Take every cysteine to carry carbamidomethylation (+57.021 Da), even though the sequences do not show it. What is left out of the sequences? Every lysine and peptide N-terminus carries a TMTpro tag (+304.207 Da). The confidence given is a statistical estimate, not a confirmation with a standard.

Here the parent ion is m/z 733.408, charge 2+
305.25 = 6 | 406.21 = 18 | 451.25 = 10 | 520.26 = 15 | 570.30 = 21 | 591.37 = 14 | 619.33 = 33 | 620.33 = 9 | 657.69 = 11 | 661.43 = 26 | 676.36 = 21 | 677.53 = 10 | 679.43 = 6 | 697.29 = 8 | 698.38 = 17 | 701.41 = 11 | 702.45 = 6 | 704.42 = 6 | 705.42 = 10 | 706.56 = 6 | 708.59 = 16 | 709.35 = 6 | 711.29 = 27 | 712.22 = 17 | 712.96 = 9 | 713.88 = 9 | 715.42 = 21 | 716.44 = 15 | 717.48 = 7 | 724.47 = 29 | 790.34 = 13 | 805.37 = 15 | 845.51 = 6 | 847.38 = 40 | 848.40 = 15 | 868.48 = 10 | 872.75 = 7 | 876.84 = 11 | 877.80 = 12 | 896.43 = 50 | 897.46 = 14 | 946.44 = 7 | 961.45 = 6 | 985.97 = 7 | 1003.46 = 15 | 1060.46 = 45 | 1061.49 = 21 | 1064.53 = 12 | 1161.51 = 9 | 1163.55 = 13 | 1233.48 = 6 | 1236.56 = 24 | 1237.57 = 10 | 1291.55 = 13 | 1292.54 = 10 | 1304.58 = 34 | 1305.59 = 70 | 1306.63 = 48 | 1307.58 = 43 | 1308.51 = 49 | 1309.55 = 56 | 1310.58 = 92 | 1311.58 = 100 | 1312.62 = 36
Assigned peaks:
406.21,b1
520.26,b3
570.30,y6
591.37,a4
619.33,b4
620.33,b4 isotope
676.36,b5
677.53,b5 isotope
705.42,a6
724.47,p-H2O++
790.34,y8
847.38,y9
848.40,y9 isotope
868.48,a7
896.43,b7
897.46,b7 isotope
946.44,y10
1003.46,y11
1060.46,y12
1061.49,y12 isotope
1064.53,b9
1163.55,b10
1291.55,b12
1292.54,b12 isotope
Potential peptides:
1. TGGVGGYPAVGAR (99%)
Explained intensity: 34%
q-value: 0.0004
Organism: Homo sapiens
Measured neutral mass: 1464.801 Da

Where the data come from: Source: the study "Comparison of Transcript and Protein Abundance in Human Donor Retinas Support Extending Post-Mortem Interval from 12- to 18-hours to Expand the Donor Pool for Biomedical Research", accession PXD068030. In terms of species, the sample is from Homo sapiens. Experimental condition: material: retina (macular punch inferior to fovea); mixed in multiplex: post-mortem interval 12 h and 18 h, 7 donors; fraction: high pH fraction 23% acetonitrile. Enzymatic digestion was performed using trypsin. Instrument: Orbitrap Eclipse (fragmentation by CID). Fragment masses are of low resolution, good to about 0.5 m/z.